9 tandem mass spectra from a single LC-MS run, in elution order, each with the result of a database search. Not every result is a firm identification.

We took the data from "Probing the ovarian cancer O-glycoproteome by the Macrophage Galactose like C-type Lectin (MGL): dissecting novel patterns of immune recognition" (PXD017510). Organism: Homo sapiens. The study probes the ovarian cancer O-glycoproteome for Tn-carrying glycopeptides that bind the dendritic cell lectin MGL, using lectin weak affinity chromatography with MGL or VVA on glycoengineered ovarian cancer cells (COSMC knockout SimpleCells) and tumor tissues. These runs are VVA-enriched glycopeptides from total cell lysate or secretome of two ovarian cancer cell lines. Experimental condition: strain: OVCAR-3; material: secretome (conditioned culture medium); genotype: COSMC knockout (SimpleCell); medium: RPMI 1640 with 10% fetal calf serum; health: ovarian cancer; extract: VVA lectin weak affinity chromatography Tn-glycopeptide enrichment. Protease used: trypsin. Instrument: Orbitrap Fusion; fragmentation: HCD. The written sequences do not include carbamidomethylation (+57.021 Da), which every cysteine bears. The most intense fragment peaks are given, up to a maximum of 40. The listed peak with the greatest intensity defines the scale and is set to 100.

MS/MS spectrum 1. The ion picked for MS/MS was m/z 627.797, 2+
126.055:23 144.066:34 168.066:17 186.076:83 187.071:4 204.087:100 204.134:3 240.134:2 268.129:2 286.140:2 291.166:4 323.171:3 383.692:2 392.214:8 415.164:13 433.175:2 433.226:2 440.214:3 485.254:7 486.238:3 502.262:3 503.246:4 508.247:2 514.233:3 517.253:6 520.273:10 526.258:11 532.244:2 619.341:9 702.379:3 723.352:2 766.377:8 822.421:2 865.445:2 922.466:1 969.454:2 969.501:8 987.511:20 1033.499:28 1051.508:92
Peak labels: nothing assigned
Top candidate: no confident match

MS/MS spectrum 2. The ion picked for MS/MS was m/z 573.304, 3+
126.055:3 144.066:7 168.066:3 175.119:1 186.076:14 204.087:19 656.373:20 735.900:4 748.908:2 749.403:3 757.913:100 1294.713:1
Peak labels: nothing assigned
Top candidate: no confident match

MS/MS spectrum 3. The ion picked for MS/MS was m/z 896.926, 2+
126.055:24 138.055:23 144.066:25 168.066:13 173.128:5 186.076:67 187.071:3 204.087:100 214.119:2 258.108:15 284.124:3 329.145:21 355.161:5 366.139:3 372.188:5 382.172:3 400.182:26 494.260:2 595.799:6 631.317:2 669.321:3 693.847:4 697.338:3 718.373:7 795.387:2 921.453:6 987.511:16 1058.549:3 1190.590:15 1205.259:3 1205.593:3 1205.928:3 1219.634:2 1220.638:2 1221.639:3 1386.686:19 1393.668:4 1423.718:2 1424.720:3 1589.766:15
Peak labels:
- b5, 400.182
- b4, 329.145
- b3, 258.108
- y14-NH3, 1589.766
- y8, 921.453
- a5, 372.188
- y11, 1393.668
- b2, 187.071
- y11(2+), 697.338
- b5-H2O, 382.172
- y14-NH3(2+), 795.387
- internal AAA, 214.119
Top candidate: DAAAAPAT(+203.08)PATGT(+203.08)GSK
Confidence: long shot, 10%
Close rivals: DAAAAPAT(+203.08)PAT(+203.08)GTGSK (long shot, 10%); DAAAAPAT(+203.08)PATGTGS(+203.08)K (long shot, 10%)
The fragments leave the site open.

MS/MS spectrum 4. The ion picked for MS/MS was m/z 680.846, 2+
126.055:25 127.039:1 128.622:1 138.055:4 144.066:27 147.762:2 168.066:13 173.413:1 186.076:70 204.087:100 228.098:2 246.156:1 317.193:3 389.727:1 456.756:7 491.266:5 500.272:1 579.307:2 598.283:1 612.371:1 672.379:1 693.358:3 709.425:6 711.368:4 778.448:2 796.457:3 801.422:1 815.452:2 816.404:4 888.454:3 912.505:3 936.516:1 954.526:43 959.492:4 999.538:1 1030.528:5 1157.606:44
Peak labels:
- y7(2+), 456.756
- y8-H2O(2+), 491.266
- y7, 912.505
- y6, 815.452
- y8(2+), 500.272
- y8, 999.538
Top candidate: AS(+203.08)SPPGT(+203.08)LPK
Confidence: long shot, 35%

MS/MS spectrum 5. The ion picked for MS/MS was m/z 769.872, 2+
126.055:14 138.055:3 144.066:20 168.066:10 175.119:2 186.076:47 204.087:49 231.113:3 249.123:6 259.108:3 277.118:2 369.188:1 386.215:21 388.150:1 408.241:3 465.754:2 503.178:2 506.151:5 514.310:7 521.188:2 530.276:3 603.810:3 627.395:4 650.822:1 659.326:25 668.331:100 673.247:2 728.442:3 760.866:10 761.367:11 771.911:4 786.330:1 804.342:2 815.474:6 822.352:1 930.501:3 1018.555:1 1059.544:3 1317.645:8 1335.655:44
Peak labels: nothing assigned
Top candidate: unidentified

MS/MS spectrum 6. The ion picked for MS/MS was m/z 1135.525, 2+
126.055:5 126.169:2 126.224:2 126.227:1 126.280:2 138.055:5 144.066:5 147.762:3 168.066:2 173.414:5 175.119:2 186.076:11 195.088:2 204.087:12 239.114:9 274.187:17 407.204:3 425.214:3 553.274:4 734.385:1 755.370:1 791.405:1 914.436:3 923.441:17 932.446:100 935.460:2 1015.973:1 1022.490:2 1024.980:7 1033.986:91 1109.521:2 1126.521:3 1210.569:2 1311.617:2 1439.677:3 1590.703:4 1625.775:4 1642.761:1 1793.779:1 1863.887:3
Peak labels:
- y2, 274.187
- b2, 239.114
- b5, 553.274
- parent-H2O(2+), 1126.521
- b4-H2O, 407.204
- b4, 425.214
- y11, 1109.521
- y1, 175.119
- y9, 935.460
- y10, 1022.490
- y7, 791.405
- y6, 734.385
Top candidate: HTSVQT(+203.08)T(+203.08)SSGSGPFTDVR
Confidence: long shot, 35%

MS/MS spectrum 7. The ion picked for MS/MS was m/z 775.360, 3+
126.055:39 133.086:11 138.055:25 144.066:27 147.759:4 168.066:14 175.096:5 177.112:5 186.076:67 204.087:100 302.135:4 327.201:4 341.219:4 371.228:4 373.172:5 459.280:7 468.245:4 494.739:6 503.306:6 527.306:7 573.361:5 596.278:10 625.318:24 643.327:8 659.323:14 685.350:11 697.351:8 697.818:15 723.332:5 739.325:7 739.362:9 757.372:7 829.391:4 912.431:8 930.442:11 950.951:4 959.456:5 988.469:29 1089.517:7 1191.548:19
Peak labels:
- y10(2+), 697.818
- b9, 930.442
- b9-H2O, 912.431
- b4, 373.172
- b3, 302.135
- b5-H2O, 468.245
- b8, 829.391
Top candidate: SVDALDDLTPPSTAES(+203.08)GS(+203.08)R
Confidence: long shot, 10%
Close rivals: SVDALDDLTPPST(+203.08)AES(+203.08)GSR (long shot, 5%); SVDALDDLTPPST(+203.08)AESGS(+203.08)R (long shot, 5%); SVDALDDLTPPS(+203.08)T(+203.08)AESGSR (long shot, 5%)
The fragments leave the site open.

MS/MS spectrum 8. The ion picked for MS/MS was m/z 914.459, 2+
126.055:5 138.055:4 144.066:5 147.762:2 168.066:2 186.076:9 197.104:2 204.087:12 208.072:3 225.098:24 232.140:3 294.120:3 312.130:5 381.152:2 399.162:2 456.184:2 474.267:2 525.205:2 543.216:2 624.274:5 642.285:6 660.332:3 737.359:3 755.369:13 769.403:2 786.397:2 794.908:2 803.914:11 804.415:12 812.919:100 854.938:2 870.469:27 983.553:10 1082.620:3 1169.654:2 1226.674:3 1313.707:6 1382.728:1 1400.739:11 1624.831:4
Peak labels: nothing assigned
Top candidate: no confident match

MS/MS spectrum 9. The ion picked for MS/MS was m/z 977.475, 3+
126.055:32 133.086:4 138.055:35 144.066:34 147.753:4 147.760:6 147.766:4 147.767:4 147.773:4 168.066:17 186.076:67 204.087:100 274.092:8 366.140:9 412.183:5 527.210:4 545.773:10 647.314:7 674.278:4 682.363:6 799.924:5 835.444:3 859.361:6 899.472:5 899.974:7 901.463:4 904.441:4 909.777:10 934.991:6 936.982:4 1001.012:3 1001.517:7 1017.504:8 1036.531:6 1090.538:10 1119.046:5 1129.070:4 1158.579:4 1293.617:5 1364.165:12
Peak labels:
- y19(2+) isotope, 1001.517
- y10(2+), 647.314
- y6, 682.363
- y20(2+), 1036.531
- b8, 859.361
- y10, 1293.617
- b4, 412.183
- y16(2+), 901.463
- b6, 674.278
- y22(2+), 1129.070
- b5, 527.210
- y17(2+), 936.982
- y19(2+), 1001.012
Top candidate: DPAQDFGQAGAAGPLGAIPSS(+203.08)HPQPANR
Confidence: long shot, 20%
Close rivals: DPAQDFGQAGAAGPLGAIPS(+203.08)SHPQPANR (long shot, 15%)
The fragments leave the site open.